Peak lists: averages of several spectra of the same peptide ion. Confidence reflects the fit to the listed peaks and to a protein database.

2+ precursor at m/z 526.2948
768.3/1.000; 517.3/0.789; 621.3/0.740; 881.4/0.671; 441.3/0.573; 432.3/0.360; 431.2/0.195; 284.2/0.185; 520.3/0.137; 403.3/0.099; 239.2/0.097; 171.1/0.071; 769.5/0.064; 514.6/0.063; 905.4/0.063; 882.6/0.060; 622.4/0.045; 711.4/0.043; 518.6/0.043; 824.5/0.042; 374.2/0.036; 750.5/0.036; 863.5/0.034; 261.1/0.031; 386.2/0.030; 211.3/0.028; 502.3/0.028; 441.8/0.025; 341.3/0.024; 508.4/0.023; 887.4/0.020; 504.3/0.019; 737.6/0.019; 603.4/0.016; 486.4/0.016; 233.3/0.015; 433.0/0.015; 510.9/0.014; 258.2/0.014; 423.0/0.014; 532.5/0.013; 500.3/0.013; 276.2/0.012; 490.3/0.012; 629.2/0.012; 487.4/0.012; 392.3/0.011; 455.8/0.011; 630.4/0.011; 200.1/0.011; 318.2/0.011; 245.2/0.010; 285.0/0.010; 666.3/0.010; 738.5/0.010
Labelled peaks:
y4 520.3
y5 621.3
y6 768.3
y7 881.4
y7^2+ 441.3
b2 171.1
b3 284.2
b4 431.2
b8 905.4
y4-18 502.3
y7-18 863.5
y7-18^2+ 432.3
b8-18 887.4
a4 403.3
precursor-18^2+ 517.3
y5 iso1 622.4
y7 iso1 882.6
Match: GILFTPFEK
Chance of being right: 0.99
Alternatives: n/a
PTMs: none
Chemical formula: C52H78N10O13
Theoretical neutral mass: 1050.5750 Da
Matched intensity: 85%
Protein match: Isocitrate dehydrogenase [NAD] subunit 1, mitochondrial (idh1, O13696)
Protein's organism: Schizosaccharomyces pombe
Residues the ladder does not order: G1-I2, P6-E8

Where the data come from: Sample source (organism): Schizosaccharomyces pombe. Fragmentation method: CID. Fragment masses are of low resolution, good to about 0.5 m/z.